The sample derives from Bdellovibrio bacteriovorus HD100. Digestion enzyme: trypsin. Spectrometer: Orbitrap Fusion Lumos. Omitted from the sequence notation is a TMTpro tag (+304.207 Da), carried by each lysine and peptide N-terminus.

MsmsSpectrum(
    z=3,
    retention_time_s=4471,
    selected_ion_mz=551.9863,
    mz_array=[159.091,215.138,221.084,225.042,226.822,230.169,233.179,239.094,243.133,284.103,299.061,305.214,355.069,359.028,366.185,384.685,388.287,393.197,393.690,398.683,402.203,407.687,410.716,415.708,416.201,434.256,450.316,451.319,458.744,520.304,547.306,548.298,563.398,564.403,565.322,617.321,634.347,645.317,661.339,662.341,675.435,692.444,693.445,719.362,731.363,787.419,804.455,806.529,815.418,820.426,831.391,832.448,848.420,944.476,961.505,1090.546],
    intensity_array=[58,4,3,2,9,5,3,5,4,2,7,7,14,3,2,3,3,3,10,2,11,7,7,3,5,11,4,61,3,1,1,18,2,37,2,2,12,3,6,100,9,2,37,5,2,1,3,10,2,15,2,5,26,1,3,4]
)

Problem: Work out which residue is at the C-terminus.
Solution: Lysine (K)

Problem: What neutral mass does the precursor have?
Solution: 1652.937 Da [(m/z − 1.00728) × 3].

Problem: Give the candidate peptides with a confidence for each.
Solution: ENNWLEIK
Probability: 99%
Runners-up: none

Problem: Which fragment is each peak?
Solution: 159.091 is imm(W), 215.138 is internal LE-28, 243.133 is internal LE, 305.214 is cleaved tag, 434.256 is b1, 451.319 is y1, 520.304 is a2, 548.298 is b2, 564.403 is y2, 634.347 is a3, 645.317 is b3-17, 662.341 is b3, 675.435 is y3-18, 693.445 is y3, 806.529 is y4, 820.426 is a4, 831.391 is b4-17, 848.420 is b4, 944.476 is b5-17, 961.505 is b5, 1090.546 is b6

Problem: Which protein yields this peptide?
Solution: Beta sliding clamp (dnaN, Q6MRS0), residues 92 to 99.

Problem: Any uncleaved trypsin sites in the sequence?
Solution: No missed sites.

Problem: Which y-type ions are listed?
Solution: y1, y2, y3 and y4.

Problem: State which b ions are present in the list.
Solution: b1, b2, b3, b4, b5 and b6.